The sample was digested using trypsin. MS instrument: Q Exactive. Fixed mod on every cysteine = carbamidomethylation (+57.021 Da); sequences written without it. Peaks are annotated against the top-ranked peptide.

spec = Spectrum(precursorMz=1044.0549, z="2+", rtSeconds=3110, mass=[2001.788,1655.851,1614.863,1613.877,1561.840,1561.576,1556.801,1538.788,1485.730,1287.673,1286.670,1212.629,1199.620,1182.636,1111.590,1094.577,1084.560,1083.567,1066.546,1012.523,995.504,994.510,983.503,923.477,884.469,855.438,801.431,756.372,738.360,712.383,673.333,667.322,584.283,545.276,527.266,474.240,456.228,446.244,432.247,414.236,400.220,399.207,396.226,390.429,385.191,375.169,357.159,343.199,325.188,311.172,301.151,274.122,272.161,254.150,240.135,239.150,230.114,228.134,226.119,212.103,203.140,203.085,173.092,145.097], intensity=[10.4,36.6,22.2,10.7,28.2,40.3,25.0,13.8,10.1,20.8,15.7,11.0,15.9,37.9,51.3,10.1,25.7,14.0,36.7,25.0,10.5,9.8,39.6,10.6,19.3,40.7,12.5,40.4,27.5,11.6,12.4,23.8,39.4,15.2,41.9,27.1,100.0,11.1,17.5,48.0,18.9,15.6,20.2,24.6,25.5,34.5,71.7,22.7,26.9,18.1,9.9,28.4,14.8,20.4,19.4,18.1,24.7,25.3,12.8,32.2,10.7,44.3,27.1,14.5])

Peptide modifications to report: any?
Nope.

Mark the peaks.
m/z 203.140: y2 +AI
m/z 432.247: y4 +QT
m/z 1286.670: y13
m/z 1613.877: y16 +AQK
m/z 203.085: b2 +MA
m/z 274.122: b3 +A
m/z 375.169: b4 +T
m/z 474.240: b5 +V
m/z 545.276: b6 +A
m/z 673.333: b7 +Q
m/z 801.431: b8 +K
m/z 1199.620: b12
m/z 1556.801: b16
m/z 1655.851: b17 +V
m/z 414.236: y4-H2O
m/z 357.159: b4-H2O
m/z 456.228: b5-H2O
m/z 527.266: b6-H2O
m/z 1538.788: b16-H2O
m/z 446.244: a5
m/z 254.150: internal ATV-H2O
m/z 272.161: internal ATV
m/z 301.151: internal QTA
m/z 343.199: internal AATV
m/z 399.207: internal PGLM
m/z 400.220: internal TVAQ
m/z 584.283: internal PGLMGQ
m/z 1287.673: y13 13C

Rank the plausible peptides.
1. MAATVAQKPGLMGQTAVQTAI - near certain, 99%